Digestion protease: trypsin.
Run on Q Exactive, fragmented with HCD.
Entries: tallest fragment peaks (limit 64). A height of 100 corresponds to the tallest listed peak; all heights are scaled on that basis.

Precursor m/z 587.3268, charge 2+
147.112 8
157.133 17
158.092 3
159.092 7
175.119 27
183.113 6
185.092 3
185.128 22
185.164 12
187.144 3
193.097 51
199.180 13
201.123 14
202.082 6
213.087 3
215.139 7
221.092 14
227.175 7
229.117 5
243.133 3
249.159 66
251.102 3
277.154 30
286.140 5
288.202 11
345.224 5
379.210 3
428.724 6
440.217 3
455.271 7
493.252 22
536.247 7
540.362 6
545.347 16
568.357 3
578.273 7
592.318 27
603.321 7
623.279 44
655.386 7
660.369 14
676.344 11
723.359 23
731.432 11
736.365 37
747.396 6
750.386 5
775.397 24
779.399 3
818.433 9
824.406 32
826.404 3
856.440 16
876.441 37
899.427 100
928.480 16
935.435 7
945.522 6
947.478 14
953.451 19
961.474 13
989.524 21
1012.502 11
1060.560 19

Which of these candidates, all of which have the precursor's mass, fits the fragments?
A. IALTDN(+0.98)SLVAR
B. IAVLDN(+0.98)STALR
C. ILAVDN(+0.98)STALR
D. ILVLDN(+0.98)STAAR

A, that is, IALTDN(+0.98)SLVAR. Matched b and y ions by option: 9 for A, 5 for B, 6 for C and 5 for D.

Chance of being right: 99%
Labelled peaks: y8 at 876.441, y1 at 175.119, y7 at 775.397, b2 at 185.128, y9 at 989.524, y10 at 1060.560, a2 at 157.133, y5 at 545.347, y6 at 660.369, y3 at 345.224, y1-NH3 at 158.092